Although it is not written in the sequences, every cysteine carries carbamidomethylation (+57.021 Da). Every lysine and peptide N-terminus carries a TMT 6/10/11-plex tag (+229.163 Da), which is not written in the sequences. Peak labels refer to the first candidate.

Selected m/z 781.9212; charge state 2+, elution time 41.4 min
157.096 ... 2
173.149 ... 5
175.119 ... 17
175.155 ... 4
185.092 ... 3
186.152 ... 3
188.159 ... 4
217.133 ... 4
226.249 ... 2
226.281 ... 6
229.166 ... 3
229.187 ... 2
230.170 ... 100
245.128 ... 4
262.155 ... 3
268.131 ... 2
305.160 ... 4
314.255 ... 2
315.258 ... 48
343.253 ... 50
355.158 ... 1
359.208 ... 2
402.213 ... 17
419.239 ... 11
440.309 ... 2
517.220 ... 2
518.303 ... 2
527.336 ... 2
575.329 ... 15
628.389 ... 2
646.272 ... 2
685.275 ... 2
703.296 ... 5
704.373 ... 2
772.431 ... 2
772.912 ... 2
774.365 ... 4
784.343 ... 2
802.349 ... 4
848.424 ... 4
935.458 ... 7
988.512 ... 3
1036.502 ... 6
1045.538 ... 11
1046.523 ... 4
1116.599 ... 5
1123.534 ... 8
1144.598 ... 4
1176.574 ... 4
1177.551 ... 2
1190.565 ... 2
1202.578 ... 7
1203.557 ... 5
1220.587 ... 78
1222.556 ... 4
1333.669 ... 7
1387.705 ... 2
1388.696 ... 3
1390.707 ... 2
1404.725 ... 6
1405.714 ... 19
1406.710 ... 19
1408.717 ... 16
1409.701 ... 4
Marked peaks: 157.096 is int(GV); 175.119 is y1; 185.092 is int(PS); 217.133 is int(PF-CO); 230.170 is cleaved tag; 245.128 is int(PF); 305.160 is y2-NH3; 315.258 is a1; 343.253 is b1; 402.213 is y3-NH3; 419.239 is y3; 440.309 is b2; 518.303 is y4; 527.336 is b3; 575.329 is y5; 628.389 is b4; 704.373 is y6; 772.431 is b6; 772.912 is precursor-H2O^2+; 774.365 is y7-NH3; 848.424 is y8; 935.458 is y9; 988.512 is b8; 1036.502 is y10; 1045.538 is b9; 1123.534 is y11; 1144.598 is b10; 1202.578 is y12-H2O; 1203.557 is y12-NH3; 1220.587 is y12
Best match: LPSTSGSEGVPFR
Confidence: confident, 99%
Also possible: none in contention
Modified residues: only the fixed ones | Error: -1.6 ppm | Intensity explained: 73% | Bonds covered: 11 of 12 | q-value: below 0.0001 | Source protein: Ephrin type-A receptor 2 (EPHA2, P29317) | Protein positions: 895-907 | Organism: Homo sapiens | Neutral mass: 1561.828 Da

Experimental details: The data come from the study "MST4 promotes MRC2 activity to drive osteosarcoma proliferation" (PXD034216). Material from Homo sapiens was analysed. Sample conditions: strain: SaOS-2; material: osteosarcoma cells; tmt mix: MST4 overexpression and empty vector control, three replicates each. The digestion used trypsin. Spectra from Orbitrap Fusion, fragmentation method HCD.